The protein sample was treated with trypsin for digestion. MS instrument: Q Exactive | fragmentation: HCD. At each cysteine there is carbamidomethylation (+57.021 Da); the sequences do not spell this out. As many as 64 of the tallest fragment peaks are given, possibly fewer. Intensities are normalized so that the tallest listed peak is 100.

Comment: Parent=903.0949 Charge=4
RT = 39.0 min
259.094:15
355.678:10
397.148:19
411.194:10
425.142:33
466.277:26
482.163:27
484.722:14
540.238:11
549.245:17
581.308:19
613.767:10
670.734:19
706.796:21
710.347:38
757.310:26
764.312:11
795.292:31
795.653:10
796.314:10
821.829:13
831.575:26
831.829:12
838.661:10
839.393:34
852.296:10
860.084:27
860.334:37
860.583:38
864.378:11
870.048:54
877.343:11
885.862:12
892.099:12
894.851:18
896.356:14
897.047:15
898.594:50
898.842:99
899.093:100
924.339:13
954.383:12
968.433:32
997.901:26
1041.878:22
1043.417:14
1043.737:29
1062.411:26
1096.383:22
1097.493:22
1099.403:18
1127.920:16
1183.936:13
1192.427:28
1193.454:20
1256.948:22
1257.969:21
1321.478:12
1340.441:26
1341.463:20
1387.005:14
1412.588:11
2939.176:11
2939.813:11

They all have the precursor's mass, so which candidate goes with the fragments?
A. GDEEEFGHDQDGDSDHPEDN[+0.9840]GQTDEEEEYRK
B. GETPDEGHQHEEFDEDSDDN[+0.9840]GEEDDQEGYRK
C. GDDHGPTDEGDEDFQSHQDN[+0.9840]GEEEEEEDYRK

GDDHGPTDEGDEDFQSHQDN[+0.9840]GEEEEEEDYRK (C). b and y ions matched: 4 for A, 1 for B and 35 for C.

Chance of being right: 0.99
Interpreted peaks: 466.277 [y3], 581.308 [y4], 710.347 [y5], 355.678 [y5^2], 839.393 [y6], 968.433 [y7], 484.722 [y7^2], 1097.493 [y8], 549.245 [y8^2], 613.767 [y9^2], 1412.588 [y11], 706.796 [y11^2], 764.312 [y12^2], 821.829 [y13^2], 885.862 [y14^2], 954.383 [y15^2], 997.901 [y16^2], 757.310 [y18^3], 795.653 [y19^3], 838.661 [y20^3], 1043.417 [y26^3], 1062.411 [y27^3], 860.084 [y29^4], 425.142 [b4], 482.163 [b5], 795.292 [b8], 924.339 [b9], 1096.383 [b11], 1340.441 [b13], 670.734 [b13^2], 1041.878 [b19^2], 1099.403 [b20^2], 1127.920 [b21^2], 1192.427 [b22^2], 1256.948 [b23^2], 1321.478 [b24^2], 411.194 [y6-18^2], 540.238 [y8-18^2], 877.343 [y14-17^2], 1183.936 [b22-17^2], 397.148 [a4], 898.594 [parent-18^4], 898.842 [parent-17^4], 259.094 [internal EE], 860.334 [y29^4 iso1], 860.583 [y29^4 iso2], 899.093 [parent-17^4 iso1]